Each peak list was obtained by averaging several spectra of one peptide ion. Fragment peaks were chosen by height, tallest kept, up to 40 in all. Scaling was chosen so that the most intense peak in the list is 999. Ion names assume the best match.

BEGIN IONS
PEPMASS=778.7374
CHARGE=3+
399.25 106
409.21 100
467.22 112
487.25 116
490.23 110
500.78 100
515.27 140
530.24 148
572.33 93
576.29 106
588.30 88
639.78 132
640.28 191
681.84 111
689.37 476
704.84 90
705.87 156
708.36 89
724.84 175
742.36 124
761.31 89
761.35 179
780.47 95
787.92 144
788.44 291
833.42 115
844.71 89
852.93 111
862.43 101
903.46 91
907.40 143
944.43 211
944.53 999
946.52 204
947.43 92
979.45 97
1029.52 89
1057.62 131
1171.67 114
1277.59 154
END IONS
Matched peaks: {"576.29": "y5", "689.37": "y6", "788.44": "y7", "944.53": "y9", "1057.62": "y10", "1171.67": "y11", "787.92": "y15 2+", "530.24": "b5", "907.40": "b8", "1277.59": "b12", "487.25": "y4-H2O", "705.87": "y14-NH3 2+", "742.36": "b7-H2O"}
Call: FADPVTEFAGQNIGVVIAETQK, probability 90%
PTMs: none | Intensity explained: 49% | Cleavages seen: 9 of 21

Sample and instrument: Sample origin: Zea mays. Peptide fragmentation: CID.